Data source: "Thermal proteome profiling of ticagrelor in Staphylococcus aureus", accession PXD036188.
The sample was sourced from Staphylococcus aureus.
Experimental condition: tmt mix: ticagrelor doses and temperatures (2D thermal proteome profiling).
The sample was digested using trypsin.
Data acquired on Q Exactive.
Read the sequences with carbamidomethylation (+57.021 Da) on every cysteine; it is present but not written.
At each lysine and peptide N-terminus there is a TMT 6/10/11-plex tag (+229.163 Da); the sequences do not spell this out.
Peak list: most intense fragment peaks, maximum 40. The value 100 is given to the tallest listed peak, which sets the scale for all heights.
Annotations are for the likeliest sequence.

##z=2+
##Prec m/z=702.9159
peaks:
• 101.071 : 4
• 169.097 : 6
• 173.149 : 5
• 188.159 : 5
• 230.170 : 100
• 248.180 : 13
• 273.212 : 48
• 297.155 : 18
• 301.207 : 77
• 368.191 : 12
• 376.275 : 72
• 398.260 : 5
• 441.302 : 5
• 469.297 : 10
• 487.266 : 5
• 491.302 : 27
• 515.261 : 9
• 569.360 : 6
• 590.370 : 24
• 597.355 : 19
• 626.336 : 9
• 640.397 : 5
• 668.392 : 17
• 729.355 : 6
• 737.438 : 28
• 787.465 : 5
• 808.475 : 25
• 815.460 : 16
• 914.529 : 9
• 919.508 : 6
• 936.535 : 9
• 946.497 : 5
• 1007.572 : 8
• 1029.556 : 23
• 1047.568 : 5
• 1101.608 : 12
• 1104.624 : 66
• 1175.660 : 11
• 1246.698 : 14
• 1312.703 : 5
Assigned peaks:
101.071 imm. Q
169.097 int. PA
230.170 whole tag
273.212 a1
297.155 int. PAQ
301.207 b1
368.191 int. PAQA
376.275 y1
398.260 b2
441.302 a3
469.297 b3
491.302 y2
515.261 int. PAQAF
569.360 a4
590.370 y3
597.355 b4
640.397 a5
668.392 b5
737.438 y4
787.465 a6
808.475 y5
815.460 b6
914.529 b7
919.508 y6-17
936.535 y6
1007.572 y7
1029.556 b8
1104.624 y8
Match: APAQAFVDK
Confidence: 0.99
Formula: C59[13C]8H107N13[15N]2O17 | Mass error: -0.4 ppm | Matched intensity: 87% | Bond coverage: 8 of 8 | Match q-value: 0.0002 | Stretches of unproven order: none